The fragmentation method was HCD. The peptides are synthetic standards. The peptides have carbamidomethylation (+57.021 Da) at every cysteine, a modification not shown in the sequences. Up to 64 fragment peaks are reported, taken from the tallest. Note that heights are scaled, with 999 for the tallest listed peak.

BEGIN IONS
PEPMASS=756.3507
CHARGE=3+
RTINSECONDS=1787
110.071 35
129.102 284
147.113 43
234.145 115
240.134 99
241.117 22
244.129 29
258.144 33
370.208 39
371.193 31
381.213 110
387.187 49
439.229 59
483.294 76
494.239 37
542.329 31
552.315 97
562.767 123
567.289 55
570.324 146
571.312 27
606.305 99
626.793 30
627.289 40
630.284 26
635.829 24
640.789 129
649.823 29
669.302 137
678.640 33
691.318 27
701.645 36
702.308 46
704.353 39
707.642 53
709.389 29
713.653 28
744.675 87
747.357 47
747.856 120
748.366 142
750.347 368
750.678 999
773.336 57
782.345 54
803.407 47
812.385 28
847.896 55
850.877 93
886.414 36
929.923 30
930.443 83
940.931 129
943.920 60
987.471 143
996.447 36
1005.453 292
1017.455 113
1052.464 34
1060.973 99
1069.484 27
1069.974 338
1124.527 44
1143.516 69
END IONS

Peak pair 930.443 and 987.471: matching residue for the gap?
For a gap of 57.028, the match is glycine (G), with residue mass 57.021.

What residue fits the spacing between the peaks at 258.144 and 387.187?
The spacing of 129.043 matches glutamate (E), whose residue mass is 129.043.

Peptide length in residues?
Peptide length = 19 residues.

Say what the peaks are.
y1+ +K (147.113), y2+ +S (234.145), y3+ +F (381.213), y4+ +W (567.289), y5+ +H (704.353), y7+ +PE (930.443), y8+ +G (987.471), y8++ (494.239), y9+ +H (1124.527), y9++ (562.767), y10++ +E (627.289), y11++ +Q (691.318), y12++ +I (747.856), y13++ +E (812.385), y14++ +A (847.896), y16++ +GE (940.931), y17++ +E (1005.453), y18++ +E (1069.974), y18+++ (713.653), b2+ +KE (258.144), b3+ +E (387.187), b7+ (773.336), b8+ +I (886.414), b10+ +QE (1143.516), b11++ +H (640.789), b12++ +G (669.302), b14++ +PE (782.345), b15++ +H (850.877), b16++ +W (943.920), b17++ +F (1017.455), b18++ +S (1060.973), y1-H2O+ (129.102), b2-H2O+ (240.134), b2-NH3+ (241.117), b18-NH3++ (1052.464), precursor-H2O+++ (750.347), precursor-NH3+++ (750.678), internal-EIQ (371.193), immonium H (110.071)

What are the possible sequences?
{"KEEGEAEIQEHGPEHWFSK": 0.99}